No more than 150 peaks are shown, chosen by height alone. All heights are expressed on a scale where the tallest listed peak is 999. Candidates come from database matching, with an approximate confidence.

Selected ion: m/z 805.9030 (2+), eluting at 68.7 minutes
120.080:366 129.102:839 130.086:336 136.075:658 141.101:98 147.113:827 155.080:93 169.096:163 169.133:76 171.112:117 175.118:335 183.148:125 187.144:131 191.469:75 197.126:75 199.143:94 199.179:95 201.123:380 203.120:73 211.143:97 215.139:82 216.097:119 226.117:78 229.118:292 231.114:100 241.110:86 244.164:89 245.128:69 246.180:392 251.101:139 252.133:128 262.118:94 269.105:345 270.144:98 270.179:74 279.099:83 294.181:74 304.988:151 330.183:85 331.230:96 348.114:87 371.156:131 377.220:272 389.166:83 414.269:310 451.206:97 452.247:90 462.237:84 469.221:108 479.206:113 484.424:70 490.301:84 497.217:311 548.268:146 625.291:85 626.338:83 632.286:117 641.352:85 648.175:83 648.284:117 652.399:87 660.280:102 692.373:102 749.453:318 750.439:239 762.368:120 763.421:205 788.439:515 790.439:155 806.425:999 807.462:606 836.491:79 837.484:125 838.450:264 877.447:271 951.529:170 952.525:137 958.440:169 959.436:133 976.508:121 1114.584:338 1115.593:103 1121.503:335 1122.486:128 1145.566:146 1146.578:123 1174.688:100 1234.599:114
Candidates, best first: {"EVMHYLGQYIMVK": "99%"}
Modifications: none
Theoretical neutral mass: 1609.7997 Da
Error: -5.1 ppm
Bond coverage: 10 of 12
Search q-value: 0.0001
Protein: Protein Mdm4 (Mdm4, O35618)
Position in protein: 51-63
Order taken from the database: E1-V2, G7-Q8
Ion assignments: 147.113: y1 | 246.180: y2 | 377.220: y3 | 490.301: y4 | 838.450: y7 | 951.529: y8 | 1114.584: y9 | 626.338: y10^2+ | 229.118: b2 | 497.217: b4 | 660.280: b5 | 958.440: b8 | 1121.503: b9 | 1234.599: b10 | 129.102: y1-H2O | 130.086: y1-NH3 | 479.206: b4-H2O | 201.123: a2 | 469.221: a4 | 632.286: a5 | 136.075: Y immonium | 952.525: y8 M+1 | 959.436: b8 M+1 | 1115.593: y9 M+1

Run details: Sample organism: Mus musculus. Recorded for this sample: material: male germ cells; fraction: fraction 5. Digestion: trypsin. Peptides were fragmented with HCD and the spectra were recorded on Q Exactive HF.